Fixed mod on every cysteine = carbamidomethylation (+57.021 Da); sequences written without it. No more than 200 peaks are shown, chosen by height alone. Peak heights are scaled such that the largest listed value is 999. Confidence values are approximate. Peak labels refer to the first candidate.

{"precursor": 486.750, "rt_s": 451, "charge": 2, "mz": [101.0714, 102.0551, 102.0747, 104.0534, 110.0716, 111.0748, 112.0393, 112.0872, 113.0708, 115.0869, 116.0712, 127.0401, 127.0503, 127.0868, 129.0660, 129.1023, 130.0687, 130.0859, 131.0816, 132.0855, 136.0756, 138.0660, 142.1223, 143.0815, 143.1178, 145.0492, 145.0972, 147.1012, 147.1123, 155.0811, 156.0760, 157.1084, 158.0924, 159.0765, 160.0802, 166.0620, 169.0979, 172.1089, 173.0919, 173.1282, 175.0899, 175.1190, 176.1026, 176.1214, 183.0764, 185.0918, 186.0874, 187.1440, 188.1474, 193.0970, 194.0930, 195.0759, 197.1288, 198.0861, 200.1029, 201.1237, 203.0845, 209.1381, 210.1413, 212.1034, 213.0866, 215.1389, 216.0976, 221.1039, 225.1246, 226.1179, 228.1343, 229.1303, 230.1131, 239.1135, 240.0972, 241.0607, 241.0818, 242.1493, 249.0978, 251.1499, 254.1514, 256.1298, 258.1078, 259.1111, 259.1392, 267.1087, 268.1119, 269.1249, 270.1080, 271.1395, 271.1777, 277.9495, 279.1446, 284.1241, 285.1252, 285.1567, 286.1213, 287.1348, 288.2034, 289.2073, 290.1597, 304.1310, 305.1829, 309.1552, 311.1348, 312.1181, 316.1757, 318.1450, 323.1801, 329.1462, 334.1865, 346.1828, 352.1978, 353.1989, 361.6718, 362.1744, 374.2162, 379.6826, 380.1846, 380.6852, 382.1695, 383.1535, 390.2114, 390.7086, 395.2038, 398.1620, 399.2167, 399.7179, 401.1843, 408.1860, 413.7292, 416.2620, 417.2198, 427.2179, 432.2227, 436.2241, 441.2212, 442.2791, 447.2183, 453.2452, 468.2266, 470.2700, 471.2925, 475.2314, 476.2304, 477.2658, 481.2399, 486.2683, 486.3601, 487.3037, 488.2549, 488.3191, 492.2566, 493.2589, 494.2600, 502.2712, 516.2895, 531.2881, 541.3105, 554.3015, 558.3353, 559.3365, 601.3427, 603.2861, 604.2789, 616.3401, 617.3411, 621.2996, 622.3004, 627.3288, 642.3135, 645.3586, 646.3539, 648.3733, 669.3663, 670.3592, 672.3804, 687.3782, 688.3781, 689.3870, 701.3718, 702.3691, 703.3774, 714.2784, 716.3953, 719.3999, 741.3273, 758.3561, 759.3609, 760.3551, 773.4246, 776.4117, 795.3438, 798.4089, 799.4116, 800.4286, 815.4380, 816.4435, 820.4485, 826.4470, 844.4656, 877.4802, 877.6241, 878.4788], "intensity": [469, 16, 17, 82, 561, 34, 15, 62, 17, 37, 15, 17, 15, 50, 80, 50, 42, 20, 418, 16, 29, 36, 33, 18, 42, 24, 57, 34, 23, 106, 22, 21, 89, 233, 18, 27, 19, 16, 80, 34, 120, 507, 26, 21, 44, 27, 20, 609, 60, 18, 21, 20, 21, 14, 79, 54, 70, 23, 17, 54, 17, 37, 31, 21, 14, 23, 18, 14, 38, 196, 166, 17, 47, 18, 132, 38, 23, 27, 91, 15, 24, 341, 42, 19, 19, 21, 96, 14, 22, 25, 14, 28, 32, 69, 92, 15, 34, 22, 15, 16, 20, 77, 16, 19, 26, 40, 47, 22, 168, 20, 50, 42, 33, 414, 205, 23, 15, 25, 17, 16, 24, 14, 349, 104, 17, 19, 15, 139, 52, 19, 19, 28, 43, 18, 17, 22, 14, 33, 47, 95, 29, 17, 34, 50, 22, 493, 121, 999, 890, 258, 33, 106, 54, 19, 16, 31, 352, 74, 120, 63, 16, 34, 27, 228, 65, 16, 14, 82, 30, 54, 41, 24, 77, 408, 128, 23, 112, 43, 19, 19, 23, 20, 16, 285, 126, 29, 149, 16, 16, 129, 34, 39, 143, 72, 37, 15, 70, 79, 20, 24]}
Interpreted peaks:
102.0551,immonium E
110.0716,immonium H
111.0748,immonium H+i
112.0872,immonium R-NH3
136.0756,immonium Y
157.1084,y1-H2O
158.0924,y1-NH3
175.1190,y1
176.1214,y1+i
187.1440,a2
188.1474,a2+i
197.1288,b2-H2O
215.1389,b2
284.1241,internal EPG
309.1552,b6-H2O(2+)
318.1450,internal PGY
334.1865,b3-H2O
352.1978,b3
353.1989,b3+i
379.6826,y6(2+)
380.1846,y6(2+)+i
380.6852,y6(2+)+2i
395.2038,y3
427.2179,y7-H2O(2+)
436.2241,y7(2+)
453.2452,a4
475.2314,y4-NH3
476.2304,y4-NH3+i
481.2399,b4
492.2566,y4
493.2589,y4+i
494.2600,y4+2i
603.2861,y5-H2O
621.2996,y5
622.3004,y5+i
741.3273,y6-NH3
758.3561,y6
759.3609,y6+i
Possible sequences:
1) TIHEPGYR (99%)
PTMs: none
Molecular formula: C43H65N13O13
Theoretical neutral mass: 971.4825 Da
Intensity explained: 33%
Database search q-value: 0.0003
Observed mass: 971.485 Da
Cleavage: one end was not made by the enzyme
Residues the ladder does not order: G6-Y7

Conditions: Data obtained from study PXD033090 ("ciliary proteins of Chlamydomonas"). The analysed material came from Chlamydomonas reinhardtii. Sample details: strain: 21gr (CC-1690, mt+); genotype: wild type; material: cilia. Digestion: trypsin. Note that the data were acquired on Q Exactive HF with HCD fragmentation.